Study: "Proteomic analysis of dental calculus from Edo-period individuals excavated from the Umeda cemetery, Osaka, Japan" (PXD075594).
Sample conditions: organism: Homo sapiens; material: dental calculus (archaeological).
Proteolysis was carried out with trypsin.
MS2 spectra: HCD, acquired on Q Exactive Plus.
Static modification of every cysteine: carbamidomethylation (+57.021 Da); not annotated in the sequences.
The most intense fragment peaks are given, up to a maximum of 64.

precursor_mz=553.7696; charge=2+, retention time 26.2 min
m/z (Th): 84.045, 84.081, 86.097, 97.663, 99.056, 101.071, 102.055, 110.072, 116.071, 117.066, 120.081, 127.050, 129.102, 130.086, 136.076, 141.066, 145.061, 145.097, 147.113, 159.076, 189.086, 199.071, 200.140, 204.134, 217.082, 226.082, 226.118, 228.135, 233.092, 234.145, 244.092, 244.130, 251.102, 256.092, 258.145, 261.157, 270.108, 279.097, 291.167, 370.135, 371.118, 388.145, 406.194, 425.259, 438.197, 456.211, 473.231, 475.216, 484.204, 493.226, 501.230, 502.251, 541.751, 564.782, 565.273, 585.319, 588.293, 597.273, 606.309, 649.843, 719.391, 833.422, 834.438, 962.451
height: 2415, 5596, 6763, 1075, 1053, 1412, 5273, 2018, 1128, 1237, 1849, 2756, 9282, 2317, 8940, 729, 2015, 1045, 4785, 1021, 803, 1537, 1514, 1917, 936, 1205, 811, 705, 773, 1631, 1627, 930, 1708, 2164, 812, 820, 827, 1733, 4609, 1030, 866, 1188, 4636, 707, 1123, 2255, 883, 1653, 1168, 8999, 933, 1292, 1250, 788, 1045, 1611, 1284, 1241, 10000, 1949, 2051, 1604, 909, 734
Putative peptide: GSENIISN(+0.98)GSK, low; GSENLISN(+0.98)GSK, low
The sequence fits with Ile and with Leu.
Matched peaks (best match): 84.045 -> imm(E-H2O); 84.081 -> imm(K-NH3); 86.097 -> imm(L/I); 102.055 -> imm(E); 117.066 -> a2+; 127.050 -> b2-H2O+; 129.102 -> y1-H2O+; 130.086 -> y1-NH3+; 145.061 -> b2+; 147.113 -> y1+; 189.086 -> SE-CO internal; 199.071 -> SE-H2O internal; 200.140 -> NI-CO internal; 217.082 -> SE internal; 226.082 -> EN-H2O internal; 228.135 -> NI internal; 234.145 -> y2+; 244.092 -> EN internal; 256.092 -> b3-H2O+; 291.167 -> y3+; 370.135 -> b4-H2O+; 371.118 -> b4-NH3+; 388.145 -> b4+; 406.194 -> y4+; 473.231 -> y9-NH3++; 475.216 -> y5-H2O+; 484.204 -> b5-NH3+; 493.226 -> y5+; 501.230 -> b5+; 588.293 -> y6-H2O+; 606.309 -> y6+; 719.391 -> y7+